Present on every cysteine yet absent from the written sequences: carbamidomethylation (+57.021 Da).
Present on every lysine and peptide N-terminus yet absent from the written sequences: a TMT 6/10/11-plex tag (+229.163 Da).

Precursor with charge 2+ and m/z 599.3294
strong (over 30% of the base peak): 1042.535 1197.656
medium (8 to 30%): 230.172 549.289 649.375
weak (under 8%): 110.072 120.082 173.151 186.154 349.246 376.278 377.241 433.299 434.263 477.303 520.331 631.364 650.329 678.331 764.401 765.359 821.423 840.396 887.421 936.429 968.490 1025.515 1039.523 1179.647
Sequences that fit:
- FGDESGK, probability 99%
Modifications: only the fixed ones | Formula: C47[13C]8H86N10[15N]2O17 | Calculated mass: 1196.6443 Da | Mass error: -0.0 ppm | Explained intensity: 69% | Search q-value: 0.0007 | Protein match: DNA-directed RNA polymerase subunit alpha (rpoA, Q0K645) | Position in protein: 156-162 | Observed mass: 1196.644 Da
Assigned peaks: 120.082 [imm. F], 230.172 [intact tag], 349.246 [a1], 376.278 [y1], 377.241 [b1], 433.299 [y2], 434.263 [b2], 520.331 [y3], 549.289 [b3], 631.364 [y4-H2O], 649.375 [y4], 678.331 [b4], 764.401 [y5], 765.359 [b5], 821.423 [y6], 1197.656 [precursor]

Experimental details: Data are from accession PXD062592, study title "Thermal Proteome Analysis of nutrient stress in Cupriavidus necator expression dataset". Sample: Cupriavidus necator H16. Sample details: strain: H16; material: cells. Protease for the digest: trypsin. MS/MS acquired on Q Exactive. The peak lists were processed by MaxQuant, which moves fragments of known charge to their 1+ m/z.